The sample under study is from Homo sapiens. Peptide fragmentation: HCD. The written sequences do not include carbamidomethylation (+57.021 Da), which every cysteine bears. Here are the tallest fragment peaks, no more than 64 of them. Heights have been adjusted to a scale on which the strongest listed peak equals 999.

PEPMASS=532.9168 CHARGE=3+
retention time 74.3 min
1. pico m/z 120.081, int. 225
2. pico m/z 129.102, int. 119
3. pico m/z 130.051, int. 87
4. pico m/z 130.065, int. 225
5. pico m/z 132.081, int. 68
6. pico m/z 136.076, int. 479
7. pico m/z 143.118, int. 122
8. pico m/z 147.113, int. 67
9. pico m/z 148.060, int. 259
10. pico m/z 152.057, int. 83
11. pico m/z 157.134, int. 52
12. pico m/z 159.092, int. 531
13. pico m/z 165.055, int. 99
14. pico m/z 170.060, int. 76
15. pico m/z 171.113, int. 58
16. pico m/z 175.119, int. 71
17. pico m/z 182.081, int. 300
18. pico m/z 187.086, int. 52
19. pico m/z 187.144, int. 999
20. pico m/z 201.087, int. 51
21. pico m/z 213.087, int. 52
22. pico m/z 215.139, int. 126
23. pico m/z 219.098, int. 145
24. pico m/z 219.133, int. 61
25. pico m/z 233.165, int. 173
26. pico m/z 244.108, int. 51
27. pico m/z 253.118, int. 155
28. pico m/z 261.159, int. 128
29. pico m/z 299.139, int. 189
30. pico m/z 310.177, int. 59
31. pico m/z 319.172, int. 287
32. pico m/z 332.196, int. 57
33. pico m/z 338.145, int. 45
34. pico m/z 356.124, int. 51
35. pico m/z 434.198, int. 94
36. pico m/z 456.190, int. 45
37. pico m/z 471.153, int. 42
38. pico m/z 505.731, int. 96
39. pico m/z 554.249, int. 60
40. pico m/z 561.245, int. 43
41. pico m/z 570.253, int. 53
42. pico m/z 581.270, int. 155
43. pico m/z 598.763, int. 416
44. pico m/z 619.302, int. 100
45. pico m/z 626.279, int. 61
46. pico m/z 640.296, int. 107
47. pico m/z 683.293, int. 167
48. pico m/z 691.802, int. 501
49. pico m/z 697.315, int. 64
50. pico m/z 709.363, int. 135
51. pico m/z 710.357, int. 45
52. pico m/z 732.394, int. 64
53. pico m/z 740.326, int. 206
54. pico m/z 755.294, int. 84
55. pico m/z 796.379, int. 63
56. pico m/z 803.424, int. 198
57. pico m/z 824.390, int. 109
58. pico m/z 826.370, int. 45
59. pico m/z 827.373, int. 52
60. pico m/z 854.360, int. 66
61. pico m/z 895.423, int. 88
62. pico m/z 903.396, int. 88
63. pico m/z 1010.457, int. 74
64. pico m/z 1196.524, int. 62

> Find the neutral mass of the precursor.
Computed: 1595.729 Da. Method: (m/z − 1.00728) × 3.

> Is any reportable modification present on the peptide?
No, none to report.

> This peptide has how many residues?
Residues: 14.

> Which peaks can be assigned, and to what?
120.08 is Imm-F, 159.09 is Imm-W, 175.12 is y1+, 187.14 is a2+, 215.14 is b2+, 244.11 is int WG, 319.17 is y3+, 434.20 is y4+, 505.73 is y9++, 561.25 is y10-H2O++, 570.25 is y10++, 581.27 is y5+, 598.76 is y11++, 683.29 is y12-NH3++, 691.80 is y12++, 709.36 is y6+, 824.39 is y7+, 895.42 is y8+, 1010.46 is y9+, 1196.52 is y11+

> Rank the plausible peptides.
1. TLWGEDADKFDGSR: 0.99

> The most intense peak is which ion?
You are looking at a2+ at m/z 187.144, which corresponds to the first 2 residues (TL), charge 1+, minus CO.

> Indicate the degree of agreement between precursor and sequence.
We calculate m/z 532.9145, so the error is +4.4 ppm.

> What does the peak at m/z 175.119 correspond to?
The peak at m/z 175.119 is y1+: the last residue (R), charge 1+.